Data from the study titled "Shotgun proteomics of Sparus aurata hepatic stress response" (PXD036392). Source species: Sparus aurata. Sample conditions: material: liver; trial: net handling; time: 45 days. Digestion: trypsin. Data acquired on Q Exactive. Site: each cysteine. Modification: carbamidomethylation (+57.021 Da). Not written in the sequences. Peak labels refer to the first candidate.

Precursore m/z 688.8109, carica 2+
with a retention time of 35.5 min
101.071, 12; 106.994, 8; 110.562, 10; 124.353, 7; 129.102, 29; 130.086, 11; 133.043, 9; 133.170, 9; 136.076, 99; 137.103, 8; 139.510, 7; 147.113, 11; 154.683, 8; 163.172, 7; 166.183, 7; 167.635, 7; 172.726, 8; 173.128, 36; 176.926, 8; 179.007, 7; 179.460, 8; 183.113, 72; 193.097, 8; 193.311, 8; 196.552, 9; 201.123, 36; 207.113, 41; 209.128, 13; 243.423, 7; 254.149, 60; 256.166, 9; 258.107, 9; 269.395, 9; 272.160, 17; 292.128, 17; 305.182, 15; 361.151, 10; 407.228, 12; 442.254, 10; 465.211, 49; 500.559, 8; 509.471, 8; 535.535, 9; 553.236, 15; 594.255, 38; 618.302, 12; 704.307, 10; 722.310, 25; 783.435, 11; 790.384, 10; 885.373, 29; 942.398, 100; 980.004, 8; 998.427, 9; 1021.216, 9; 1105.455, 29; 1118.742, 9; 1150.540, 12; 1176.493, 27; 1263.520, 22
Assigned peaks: 101.07 (immonium Q) | 129.10 (y1-18) | 130.09 (y1-17) | 133.04 (immonium C(cam)) | 136.08 (immonium Y) | 147.11 (y1) | 173.13 (a2) | 183.11 (b2-18) | 201.12 (b2) | 254.15 (b3-18) | 258.11 (internal QE) | 272.16 (b3) | 292.13 (internal YQ) | 305.18 (y3) | 465.21 (y4) | 553.24 (y9^2) | 594.26 (y5) | 704.31 (y6-18) | 722.31 (y6) | 885.37 (y7) | 942.40 (y8) | 1105.46 (y9) | 1176.49 (y10) | 1263.52 (y11)
Plausible peptides:
1. ISAYGYQECSAK | 99%
Modifications: only the fixed ones; Elemental formula: C59H89N15O21S; Calculated monoisotopic mass: 1375.6078 Da; Precursor mass error: -0.4 ppm; Intensity explained: 69%; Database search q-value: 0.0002; From protein: Ras homolog gene family, member Aa (LOC115584850, A0A671US83); Taxon: Sparus aurata; Observed mass: 1375.607 Da